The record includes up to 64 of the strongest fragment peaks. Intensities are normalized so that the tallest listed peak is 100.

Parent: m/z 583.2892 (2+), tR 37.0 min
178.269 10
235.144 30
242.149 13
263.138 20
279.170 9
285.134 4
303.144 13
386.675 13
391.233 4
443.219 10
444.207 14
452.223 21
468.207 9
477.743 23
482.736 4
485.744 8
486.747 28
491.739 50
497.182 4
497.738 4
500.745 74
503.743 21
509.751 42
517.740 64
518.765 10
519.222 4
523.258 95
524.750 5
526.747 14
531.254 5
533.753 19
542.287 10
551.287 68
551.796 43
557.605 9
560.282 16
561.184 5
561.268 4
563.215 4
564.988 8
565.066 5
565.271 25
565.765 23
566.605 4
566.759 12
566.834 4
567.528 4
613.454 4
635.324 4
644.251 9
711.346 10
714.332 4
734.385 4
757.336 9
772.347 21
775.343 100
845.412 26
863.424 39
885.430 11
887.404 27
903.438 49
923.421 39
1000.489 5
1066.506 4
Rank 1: VYKPM[+15.9949]HDFL, probability 0.99
Backbone bonds with an ion: 6 of 8 | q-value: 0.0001 | Source protein: Surfeit locus protein 4 (SURF4, O15260) | Residues: 227-235 | Organism: Homo sapiens | Stretches of unproven order: P4-M5, H6-D7
Fragment annotation:
279.170  y2+
531.254  y4+
775.343  y6+
903.438  y7+
452.223  y7++
1066.506  y8+
533.753  y8++
263.138  b2+
391.233  b3+
635.324  b5+
887.404  b7+
444.207  b7++
517.740  b8++
711.346  y6-CH4SO+
757.336  y6-H2O+
885.430  y7-H2O+
443.219  y7-H2O++
524.750  y8-H2O++
235.144  a2+
551.287  prec-CH4SO++
497.182  internal PM[+15.9949]HD
644.251  internal PM[+15.9949]HDF

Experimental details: Source species: Homo sapiens. The study implements ion mobility timsTOF mass spectrometry for immunopeptidomics of HLA-presented peptides and compares it with orbitrap-based immunopeptidomics on benign and malignant primary samples of solid tissue and hematological origin. Benign tissue immunopeptidomes were used to build reference databases and to identify tumor antigens. Note that the peptides were measured with no protease digestion. The experiment used CID for fragmentation.